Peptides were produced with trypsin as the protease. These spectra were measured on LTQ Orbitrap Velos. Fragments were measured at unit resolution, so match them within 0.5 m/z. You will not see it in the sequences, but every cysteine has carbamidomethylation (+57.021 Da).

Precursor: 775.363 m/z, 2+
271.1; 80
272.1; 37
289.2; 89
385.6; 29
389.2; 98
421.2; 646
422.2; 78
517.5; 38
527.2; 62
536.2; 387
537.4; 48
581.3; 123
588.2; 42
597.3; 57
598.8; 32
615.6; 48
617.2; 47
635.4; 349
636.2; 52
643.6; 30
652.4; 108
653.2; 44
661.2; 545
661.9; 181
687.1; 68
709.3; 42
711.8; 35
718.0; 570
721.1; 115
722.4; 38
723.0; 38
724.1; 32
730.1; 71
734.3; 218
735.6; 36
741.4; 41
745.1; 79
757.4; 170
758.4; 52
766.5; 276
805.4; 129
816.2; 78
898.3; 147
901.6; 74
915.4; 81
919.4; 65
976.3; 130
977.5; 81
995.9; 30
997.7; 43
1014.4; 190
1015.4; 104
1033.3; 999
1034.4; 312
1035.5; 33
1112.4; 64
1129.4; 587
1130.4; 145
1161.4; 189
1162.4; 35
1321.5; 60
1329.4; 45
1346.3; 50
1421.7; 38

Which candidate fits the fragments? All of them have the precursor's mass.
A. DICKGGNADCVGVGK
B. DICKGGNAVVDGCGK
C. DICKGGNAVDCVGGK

B fits best.

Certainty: high
Fragment annotation:
1033.3	y11
421.2	y4
1129.4	b11
718.0	y14++
661.2	y13++
536.2	y5
635.4	y6
1034.4	y11 iso1
766.5	precursor-H2O++
734.3	y7
1014.4	b10
1161.4	y12
898.3	b9-NH3
1130.4	b11 iso1
976.3	y10
805.4	y8
581.3	y12++
652.4	y13-H2O++
1015.4	b10 iso1
389.2	b3
977.5	y10 iso1
915.4	b9
745.1	b7
816.2	b8
422.2	y4 iso1
919.4	y9
1112.4	b11-NH3
1321.5	y13
636.2	y6 iso1
1346.3	b13
537.4	y5 iso1
617.2	y6-H2O
1329.4	b13-NH3
1162.4	y12 iso1